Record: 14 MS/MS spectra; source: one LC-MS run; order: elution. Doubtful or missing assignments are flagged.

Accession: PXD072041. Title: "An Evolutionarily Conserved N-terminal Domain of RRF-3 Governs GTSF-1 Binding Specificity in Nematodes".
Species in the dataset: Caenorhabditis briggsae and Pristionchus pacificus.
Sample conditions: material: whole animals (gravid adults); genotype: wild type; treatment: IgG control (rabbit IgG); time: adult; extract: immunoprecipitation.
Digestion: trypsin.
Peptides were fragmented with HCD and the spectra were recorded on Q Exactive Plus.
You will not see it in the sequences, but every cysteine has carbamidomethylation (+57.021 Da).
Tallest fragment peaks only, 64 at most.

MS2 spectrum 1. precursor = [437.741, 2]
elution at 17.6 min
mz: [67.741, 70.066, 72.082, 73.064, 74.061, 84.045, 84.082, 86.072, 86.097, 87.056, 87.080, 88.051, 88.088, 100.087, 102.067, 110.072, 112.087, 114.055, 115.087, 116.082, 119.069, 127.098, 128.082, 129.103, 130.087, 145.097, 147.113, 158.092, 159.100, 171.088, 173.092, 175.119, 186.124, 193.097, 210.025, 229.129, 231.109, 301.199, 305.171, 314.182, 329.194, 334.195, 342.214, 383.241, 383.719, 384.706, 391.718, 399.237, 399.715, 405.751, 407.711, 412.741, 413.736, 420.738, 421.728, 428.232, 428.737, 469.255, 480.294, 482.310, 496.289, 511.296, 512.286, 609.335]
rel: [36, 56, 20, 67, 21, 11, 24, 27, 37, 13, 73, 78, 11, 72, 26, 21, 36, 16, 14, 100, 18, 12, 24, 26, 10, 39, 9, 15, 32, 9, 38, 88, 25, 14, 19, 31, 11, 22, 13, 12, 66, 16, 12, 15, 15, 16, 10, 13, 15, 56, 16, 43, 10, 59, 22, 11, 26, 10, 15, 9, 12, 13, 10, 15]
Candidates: not identified

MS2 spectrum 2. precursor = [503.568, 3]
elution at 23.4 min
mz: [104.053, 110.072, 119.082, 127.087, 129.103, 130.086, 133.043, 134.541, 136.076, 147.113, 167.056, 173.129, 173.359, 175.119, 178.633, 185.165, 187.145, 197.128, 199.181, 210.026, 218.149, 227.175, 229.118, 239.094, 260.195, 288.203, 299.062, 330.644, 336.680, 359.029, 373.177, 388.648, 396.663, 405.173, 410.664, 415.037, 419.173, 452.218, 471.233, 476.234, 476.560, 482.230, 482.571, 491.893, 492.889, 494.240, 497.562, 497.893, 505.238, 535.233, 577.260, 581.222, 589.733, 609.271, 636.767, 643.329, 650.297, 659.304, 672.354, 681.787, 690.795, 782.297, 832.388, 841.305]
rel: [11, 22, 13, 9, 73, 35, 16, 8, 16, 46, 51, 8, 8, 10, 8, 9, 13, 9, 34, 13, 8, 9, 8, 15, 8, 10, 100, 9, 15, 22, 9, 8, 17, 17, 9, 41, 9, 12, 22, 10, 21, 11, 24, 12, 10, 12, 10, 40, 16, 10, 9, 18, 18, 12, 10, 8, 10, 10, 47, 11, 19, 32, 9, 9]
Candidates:
1. KYM(+15.99)HTCPDELAK, probability 90%
Share of listed intensity explained: 41%; Cleavages seen: 7 of 11; Source protein: COX6C domain-containing protein (WBGene00096081, A0A454XWW3)
Fragment matches: y1-H2O 129.103, y6 672.354, y1 147.113, precursor-NH3+++ 497.893, y1-NH3 130.086, H immonium 110.072, y11++ 690.795, b9-NH3++ 581.222, b9++ 589.733, C(cam) immonium 133.043, Y immonium 136.076, y6++ 336.680, y10++ 609.271, precursor-CH4SO+++ 482.230, b11++ 681.787, M immonium 104.053, precursor-H2O+++ 497.562, b5-H2O 659.304, y7 832.388, b6-NH3++ 410.664, b5-NH3++ 330.644, b6++ 419.173, y2 218.149

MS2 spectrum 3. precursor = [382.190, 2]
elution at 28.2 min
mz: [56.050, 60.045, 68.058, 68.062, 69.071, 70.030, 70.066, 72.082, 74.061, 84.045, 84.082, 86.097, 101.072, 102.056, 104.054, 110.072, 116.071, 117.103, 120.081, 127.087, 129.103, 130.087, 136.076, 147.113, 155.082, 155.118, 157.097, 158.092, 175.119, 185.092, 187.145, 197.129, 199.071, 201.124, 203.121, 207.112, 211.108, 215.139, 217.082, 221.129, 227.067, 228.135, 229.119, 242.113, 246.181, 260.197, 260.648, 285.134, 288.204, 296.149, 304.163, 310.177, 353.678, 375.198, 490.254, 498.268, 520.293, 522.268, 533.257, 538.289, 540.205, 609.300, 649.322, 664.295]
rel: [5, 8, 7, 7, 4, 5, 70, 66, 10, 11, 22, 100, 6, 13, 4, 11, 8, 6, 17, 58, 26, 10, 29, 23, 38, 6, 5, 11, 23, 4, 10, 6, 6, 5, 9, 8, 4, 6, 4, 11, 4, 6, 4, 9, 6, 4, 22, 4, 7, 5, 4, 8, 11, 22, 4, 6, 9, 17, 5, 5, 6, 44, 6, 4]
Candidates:
1. GPSFAER, probability 95%
Share of listed intensity explained: 40%; Cleavages seen: 6 of 6; Source protein: Uncharacterized protein (WBGene00106211, A0A2A6BWQ4)
Fragment matches: P immonium 70.066, a2 127.087, y5 609.300, b2 155.082, y1 175.119, y3 375.198, y4 522.268, F immonium 120.081, E immonium 102.056, y1-NH3 158.092, y6++ 353.678, E-H2O immonium 84.045, b3 242.113, S immonium 60.045, y5-H2O++ 296.149, y2 304.163

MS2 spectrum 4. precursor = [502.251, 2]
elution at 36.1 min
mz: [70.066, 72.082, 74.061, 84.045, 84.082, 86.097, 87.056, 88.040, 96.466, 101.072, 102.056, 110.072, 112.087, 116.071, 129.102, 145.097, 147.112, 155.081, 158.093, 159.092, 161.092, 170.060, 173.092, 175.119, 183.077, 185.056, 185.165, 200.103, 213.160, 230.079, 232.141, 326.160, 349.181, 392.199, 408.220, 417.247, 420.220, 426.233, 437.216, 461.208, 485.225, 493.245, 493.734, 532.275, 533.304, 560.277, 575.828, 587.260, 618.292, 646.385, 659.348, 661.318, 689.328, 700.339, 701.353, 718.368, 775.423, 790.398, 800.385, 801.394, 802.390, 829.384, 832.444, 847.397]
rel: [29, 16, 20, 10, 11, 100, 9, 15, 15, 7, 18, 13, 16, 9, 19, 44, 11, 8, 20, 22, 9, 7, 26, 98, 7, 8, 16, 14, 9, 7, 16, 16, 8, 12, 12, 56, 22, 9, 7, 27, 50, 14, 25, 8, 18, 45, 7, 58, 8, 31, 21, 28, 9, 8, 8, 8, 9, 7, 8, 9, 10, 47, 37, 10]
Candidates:
1. WREDLER, probability 90%
Share of listed intensity explained: 45%; Cleavages seen: 5 of 6
Fragment matches: L/I immonium 86.097, y1 175.119, b4 587.260, y3 417.247, b6 829.384, y5 661.318, precursor-NH3++ 493.734, W immonium 159.092, y1-NH3 158.093, E immonium 102.056, R-NH3 immonium 112.087, b2-NH3 326.160, D immonium 88.040, precursor-H2O++ 493.245, E-H2O immonium 84.045, a6 801.394, b5 700.339, y4 532.275, y6-NH3 800.385

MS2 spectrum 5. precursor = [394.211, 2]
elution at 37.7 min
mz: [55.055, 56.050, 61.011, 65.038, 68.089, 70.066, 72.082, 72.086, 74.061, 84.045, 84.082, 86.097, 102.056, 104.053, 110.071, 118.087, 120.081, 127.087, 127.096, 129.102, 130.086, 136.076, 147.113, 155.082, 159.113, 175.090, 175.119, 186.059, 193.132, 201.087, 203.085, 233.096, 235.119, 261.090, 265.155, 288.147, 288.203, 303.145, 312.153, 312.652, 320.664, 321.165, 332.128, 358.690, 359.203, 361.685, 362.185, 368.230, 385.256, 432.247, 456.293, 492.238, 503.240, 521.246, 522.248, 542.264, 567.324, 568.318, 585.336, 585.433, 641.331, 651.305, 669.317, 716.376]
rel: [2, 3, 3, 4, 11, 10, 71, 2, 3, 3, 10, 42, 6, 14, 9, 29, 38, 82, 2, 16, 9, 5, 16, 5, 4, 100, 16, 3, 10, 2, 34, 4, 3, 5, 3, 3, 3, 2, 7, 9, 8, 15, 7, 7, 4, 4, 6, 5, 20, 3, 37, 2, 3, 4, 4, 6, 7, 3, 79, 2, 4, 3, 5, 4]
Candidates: none found

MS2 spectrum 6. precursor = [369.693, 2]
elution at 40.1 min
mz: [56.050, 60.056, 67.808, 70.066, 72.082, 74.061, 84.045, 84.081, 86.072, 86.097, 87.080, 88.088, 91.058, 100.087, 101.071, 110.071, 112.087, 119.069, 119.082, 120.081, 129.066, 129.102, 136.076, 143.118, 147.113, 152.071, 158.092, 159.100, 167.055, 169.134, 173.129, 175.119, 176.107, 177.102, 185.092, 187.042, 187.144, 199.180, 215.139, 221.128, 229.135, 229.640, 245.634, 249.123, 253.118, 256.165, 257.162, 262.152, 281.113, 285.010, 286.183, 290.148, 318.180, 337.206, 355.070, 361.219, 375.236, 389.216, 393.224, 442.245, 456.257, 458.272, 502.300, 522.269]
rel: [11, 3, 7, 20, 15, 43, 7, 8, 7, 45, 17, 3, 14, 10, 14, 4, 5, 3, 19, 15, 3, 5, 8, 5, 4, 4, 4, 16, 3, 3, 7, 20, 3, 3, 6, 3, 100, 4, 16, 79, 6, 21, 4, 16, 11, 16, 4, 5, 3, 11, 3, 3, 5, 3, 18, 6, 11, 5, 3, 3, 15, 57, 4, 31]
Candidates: unidentified

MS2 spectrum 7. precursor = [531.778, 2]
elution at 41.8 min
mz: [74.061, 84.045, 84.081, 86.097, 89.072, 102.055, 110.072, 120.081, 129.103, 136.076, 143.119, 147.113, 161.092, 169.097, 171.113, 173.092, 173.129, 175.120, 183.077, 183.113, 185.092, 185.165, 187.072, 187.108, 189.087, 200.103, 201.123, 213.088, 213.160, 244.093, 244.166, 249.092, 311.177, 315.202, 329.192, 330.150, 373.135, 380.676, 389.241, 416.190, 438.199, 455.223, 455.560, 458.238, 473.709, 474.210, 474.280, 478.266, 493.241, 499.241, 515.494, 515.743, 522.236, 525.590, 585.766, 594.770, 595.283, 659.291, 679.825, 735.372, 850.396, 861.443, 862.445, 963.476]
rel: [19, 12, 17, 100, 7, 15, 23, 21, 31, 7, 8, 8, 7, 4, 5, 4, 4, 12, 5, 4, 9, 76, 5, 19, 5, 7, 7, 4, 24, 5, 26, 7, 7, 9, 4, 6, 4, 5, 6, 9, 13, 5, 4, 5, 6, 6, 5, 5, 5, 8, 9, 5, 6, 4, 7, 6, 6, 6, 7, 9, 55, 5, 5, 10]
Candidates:
1. VLDQEYAPK, probability 98%
Share of listed intensity explained: 55%; Cleavages seen: 7 of 8; Source protein: Prg-1 (WBGene00113193, A0A2A6BKT8)
Fragment matches: L/I immonium 86.097, a2 185.165, y7 850.396, y1-H2O 129.103, y2 244.166, b2 213.160, K-NH3 immonium 84.081, E immonium 102.055, E-H2O immonium 84.045, y8 963.476, y6 735.372, y3 315.202, y1 147.113, Y immonium 136.076, DQ internal 244.093, y4 478.266, DQE internal 373.135, AP internal 169.097

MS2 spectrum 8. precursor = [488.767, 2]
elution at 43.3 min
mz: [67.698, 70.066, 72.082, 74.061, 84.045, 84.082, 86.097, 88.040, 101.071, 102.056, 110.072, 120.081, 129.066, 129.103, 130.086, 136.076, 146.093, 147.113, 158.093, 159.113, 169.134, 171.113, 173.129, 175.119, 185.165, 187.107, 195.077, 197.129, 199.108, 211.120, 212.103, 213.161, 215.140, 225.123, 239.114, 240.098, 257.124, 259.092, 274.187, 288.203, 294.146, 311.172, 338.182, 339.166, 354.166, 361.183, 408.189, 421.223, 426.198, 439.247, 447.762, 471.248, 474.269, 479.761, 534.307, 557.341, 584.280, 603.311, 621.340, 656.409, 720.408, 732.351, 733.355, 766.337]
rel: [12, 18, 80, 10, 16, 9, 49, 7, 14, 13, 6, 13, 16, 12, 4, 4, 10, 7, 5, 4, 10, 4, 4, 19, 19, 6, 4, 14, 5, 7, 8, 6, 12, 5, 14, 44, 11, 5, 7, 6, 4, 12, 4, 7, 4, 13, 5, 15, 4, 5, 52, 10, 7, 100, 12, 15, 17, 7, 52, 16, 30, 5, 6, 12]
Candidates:
1. QQVSLM(+15.99)VR, probability 95%
Share of listed intensity explained: 57%; Cleavages seen: 6 of 7; Source protein: Prohibitin (WBGene00110874, A0A2A6B8L4)
Fragment matches: precursor-H2O++ 479.761, V immonium 72.082, y5 621.340, L/I immonium 86.097, b2-NH3 240.098, y6 720.408, y1 175.119, y6-CH4SO 656.409, Q-NH3 immonium 84.045, y3 421.223, y5-CH4SO 557.341, a1 101.071, b2-H2O 239.114, y4 534.307, y5++ 311.172, b2 257.124, y2 274.187, b3-NH3 339.166, VS internal 187.107, y1-NH3 158.093, b3-H2O 338.182, VS-CO internal 159.113, b4-NH3 426.198

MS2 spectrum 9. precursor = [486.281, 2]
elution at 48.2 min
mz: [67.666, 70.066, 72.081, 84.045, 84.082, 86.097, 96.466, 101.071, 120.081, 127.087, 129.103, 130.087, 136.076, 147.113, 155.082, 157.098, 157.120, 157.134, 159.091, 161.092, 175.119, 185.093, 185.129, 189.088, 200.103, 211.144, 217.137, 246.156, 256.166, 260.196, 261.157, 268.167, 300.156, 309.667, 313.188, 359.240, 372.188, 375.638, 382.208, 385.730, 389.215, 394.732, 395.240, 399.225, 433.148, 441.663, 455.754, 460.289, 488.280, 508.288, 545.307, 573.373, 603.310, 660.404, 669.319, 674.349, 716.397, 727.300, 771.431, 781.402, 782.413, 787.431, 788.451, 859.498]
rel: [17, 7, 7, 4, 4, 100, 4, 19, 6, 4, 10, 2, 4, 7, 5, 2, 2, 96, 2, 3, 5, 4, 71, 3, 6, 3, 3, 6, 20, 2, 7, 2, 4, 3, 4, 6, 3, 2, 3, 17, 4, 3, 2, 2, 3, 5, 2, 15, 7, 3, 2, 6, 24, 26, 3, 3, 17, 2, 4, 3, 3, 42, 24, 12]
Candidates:
1. ALAIDVQNK, probability 99%
Share of listed intensity explained: 65%; Cleavages seen: 7 of 8; Source protein: Nid-1 (WBGene00091438, A0A2A6C9R9)
Fragment matches: L/I immonium 86.097, a2 157.134, b2 185.129, y7 787.431, y5 603.310, b3 256.166, Q immonium 101.071, y6 716.397, y1-H2O 129.103, y1 147.113, y2 261.157, V immonium 72.081, y4 488.280, Q-NH3 immonium 84.045, K-NH3 immonium 84.082, y3 389.215, AID internal 300.156, y3-NH3 372.188, y1-NH3 130.087, AIDV internal 399.225
Apparently also in the isolation window: IAQSITIAR, charge 2, m/z 486.80; its peaks: y1 175.119, y2 246.156, b3 313.188, y3 359.240, y4 460.289, y5 573.373, y6 660.404, y8 859.498

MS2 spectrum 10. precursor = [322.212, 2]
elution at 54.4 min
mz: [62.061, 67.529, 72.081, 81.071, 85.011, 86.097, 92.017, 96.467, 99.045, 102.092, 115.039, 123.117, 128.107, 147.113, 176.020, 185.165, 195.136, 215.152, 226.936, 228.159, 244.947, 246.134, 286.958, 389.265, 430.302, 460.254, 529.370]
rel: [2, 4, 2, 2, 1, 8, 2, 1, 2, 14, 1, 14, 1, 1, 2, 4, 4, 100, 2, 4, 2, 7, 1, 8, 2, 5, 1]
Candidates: none found

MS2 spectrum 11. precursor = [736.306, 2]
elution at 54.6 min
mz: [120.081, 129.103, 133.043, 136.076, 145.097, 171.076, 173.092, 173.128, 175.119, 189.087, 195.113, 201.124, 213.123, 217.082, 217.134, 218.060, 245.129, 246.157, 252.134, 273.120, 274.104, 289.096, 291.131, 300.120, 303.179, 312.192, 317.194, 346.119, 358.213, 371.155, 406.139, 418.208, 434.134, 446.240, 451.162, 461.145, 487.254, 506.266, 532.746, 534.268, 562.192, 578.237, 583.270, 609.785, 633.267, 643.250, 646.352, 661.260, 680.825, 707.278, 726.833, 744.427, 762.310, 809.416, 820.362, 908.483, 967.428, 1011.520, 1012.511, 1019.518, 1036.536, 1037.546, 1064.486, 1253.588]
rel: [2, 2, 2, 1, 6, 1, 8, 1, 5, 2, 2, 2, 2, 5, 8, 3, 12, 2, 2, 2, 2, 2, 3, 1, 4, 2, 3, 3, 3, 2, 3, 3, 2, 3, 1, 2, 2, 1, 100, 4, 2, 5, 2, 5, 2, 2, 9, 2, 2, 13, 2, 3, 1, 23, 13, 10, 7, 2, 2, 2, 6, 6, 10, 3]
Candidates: unidentified
A peptide near this m/z would explain some peaks: TDGCQVYLSEAAR, charge 2, m/z 735.34; its peaks: y1 175.119, b2 217.082, y2 246.157, b3 274.104, y3 317.194, b4 434.134, b5 562.192, y6 646.352, b6 661.260, y7 809.416, y8 908.483, y9 1036.536, y11 1253.588

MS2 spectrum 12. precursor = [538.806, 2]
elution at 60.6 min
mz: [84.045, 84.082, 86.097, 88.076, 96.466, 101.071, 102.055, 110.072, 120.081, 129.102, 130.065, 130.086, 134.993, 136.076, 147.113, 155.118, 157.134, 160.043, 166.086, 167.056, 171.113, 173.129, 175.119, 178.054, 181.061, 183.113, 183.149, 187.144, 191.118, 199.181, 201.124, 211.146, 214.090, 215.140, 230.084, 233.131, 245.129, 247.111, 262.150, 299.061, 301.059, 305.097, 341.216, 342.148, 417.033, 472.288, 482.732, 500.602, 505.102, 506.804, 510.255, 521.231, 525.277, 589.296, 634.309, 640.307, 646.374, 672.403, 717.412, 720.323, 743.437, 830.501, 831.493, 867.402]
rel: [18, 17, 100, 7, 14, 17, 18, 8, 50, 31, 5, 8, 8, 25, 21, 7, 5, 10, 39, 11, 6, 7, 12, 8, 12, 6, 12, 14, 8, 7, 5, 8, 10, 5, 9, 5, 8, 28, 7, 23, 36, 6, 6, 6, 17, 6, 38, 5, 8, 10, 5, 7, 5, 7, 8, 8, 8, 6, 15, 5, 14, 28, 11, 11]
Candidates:
1. VM(+15.99)IAEGVTIK, probability 75%
Fragment matches: L/I immonium 86.097, y1-H2O 129.102, b2 247.111, y8 830.501, y1 147.113, E immonium 102.055, E-H2O immonium 84.045, K-NH3 immonium 84.082, y7 717.412, precursor-CH4SO++ 506.804, y6 646.374, y1-NH3 130.086, b2-CH4SO 183.113

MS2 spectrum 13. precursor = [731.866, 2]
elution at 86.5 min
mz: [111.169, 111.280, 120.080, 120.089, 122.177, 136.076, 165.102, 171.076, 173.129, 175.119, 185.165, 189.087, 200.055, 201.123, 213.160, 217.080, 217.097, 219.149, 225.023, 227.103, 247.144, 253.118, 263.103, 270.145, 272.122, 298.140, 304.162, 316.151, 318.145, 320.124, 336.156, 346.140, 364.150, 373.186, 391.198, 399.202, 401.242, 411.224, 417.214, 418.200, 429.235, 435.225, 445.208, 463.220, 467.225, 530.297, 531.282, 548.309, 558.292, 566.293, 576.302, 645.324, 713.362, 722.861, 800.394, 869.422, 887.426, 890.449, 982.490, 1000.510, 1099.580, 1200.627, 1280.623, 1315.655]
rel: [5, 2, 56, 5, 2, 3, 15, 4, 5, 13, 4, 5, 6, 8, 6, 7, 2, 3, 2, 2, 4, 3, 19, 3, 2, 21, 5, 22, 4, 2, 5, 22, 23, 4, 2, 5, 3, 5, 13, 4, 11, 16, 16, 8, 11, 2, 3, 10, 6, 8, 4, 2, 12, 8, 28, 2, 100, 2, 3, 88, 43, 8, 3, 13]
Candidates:
1. FDTSLFLFGSNSK, probability 30%
Fragment matches: F immonium 120.080, y10 1099.580, b3 364.150, b3-H2O 346.140, b2 263.103, y4 435.225, y4-H2O 417.214, y12 1315.655, y11 1200.627, precursor-H2O++ 722.861, a3 336.156

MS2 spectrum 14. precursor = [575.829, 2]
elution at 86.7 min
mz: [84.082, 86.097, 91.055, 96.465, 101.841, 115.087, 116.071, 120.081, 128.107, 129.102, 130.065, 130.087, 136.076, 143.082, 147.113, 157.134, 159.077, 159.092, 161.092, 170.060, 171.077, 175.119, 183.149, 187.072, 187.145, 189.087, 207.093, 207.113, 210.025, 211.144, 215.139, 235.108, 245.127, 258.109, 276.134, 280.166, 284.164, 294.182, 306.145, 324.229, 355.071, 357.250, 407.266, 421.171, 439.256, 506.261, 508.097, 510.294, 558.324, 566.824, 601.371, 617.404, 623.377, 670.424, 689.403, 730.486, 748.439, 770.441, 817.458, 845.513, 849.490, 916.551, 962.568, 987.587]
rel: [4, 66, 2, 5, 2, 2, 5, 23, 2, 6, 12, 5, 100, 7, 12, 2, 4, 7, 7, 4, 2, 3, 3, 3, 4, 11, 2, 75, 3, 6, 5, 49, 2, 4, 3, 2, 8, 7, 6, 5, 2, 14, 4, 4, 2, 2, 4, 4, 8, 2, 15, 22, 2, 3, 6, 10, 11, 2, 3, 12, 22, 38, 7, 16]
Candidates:
1. YAADLPLLFK, probability 98%
Share of listed intensity explained: 72%; Cleavages seen: 8 of 9; Source protein: Amidase (WBGene00110475, A0A2A6BL65)
Fragment matches: Y immonium 136.076, a2 207.113, L/I immonium 86.097, b2 235.108, y8 916.551, F immonium 120.081, y5 617.404, y9 987.587, y1 147.113, y7 845.513, y6 730.486, AA internal 143.082, y2 294.182, LP internal 211.144, y1-H2O 129.102, b3 306.145, LPL internal 324.229, y1-NH3 130.087, b4 421.171, y3 407.266, AAD internal 258.109, AD-CO internal 159.077, K-NH3 immonium 84.082, AD internal 187.072, LP-CO internal 183.149, AA-CO internal 115.087, precursor-H2O++ 566.824, DLPL internal 439.256